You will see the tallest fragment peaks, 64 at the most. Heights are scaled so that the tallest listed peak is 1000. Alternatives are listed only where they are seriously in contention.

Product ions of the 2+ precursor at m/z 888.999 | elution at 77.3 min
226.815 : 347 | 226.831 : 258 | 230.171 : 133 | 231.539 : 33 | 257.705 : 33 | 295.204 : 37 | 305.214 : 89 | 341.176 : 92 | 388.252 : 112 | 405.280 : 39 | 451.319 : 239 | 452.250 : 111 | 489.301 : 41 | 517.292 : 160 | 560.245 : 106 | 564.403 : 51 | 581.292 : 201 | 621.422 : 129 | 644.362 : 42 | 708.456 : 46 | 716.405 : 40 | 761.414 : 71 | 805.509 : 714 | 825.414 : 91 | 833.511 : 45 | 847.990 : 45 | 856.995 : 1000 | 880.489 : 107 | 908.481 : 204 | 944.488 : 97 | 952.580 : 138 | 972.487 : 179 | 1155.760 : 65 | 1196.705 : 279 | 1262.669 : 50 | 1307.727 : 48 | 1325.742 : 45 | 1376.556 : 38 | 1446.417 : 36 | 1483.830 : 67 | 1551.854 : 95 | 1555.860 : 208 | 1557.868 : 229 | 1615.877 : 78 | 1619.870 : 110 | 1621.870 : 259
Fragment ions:
  451.319 y_1 +K(tmtpro)
  564.403 y_2 +L
  621.422 y_3 +G
  708.456 y_4 +S
  805.509 y_5 +P
  952.580 y_6 +F
  1196.705 y_8 +PF
  1325.742 y_9 +E
  452.250 b_1 +(tmtpro)-M(ox)
  581.292 b_2 +E
  825.414 b_4 +PF
  972.487 b_5 +F
  1307.727 y_9-H2O
  517.292 b_2-CH4SO
  761.414 b_4-CH4SO
  908.481 b_5-CH4SO
  1262.669 b_9-CH4SO
  944.488 a_5
  856.995 p-CH4SO++
  880.489 p-NH3++
  305.214 intact tag
Best match: (tmtpro)-M(ox)EPFFPSGLK(tmtpro)
P(correct): 99%
Modified residues: a TMTpro tag on the N-terminus, oxidation on M1 and a TMTpro tag on K10 | Matched intensity: 61% | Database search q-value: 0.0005 | Precursor neutral mass: 1775.983 Da | Residues the ladder does not order: P3-F4

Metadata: Cleavage enzyme: trypsin. Which instrument? Orbitrap Fusion Lumos.